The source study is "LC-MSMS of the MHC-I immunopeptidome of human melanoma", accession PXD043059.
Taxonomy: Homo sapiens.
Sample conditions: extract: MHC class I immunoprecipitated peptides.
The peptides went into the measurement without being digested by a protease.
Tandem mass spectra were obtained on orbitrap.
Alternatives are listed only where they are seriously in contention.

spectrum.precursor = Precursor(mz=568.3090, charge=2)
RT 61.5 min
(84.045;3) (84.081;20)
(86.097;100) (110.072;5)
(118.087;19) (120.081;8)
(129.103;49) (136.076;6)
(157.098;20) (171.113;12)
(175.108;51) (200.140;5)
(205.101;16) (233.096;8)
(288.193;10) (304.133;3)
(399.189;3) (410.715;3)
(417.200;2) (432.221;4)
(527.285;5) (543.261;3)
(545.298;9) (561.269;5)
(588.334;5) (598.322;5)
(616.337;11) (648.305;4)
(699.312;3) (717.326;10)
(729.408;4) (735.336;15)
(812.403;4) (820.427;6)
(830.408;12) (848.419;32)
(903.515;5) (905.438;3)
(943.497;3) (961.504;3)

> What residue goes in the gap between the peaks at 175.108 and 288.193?
The separation is 113.085, consistent with leucine or isoleucine (L/I) at residue mass 113.084.

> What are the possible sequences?
TMAKESSIIGV
Probability correct: 0.99
Other possibilities: none

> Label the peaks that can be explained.
84.045 immonium E-18
84.081 immonium K-17
86.097 immonium L/I
118.087 y1
157.098 y2-18
171.113 int IG
175.108 y2
200.140 int AK
205.101 a2
233.096 b2
288.193 y3
304.133 b3
417.200 int ESSI
543.261 b5-18
561.269 b5
648.305 b6
717.326 b7-18
735.336 b7
820.427 a8
830.408 b8-18
848.419 b8
903.515 y9
943.497 b9-18
961.504 b9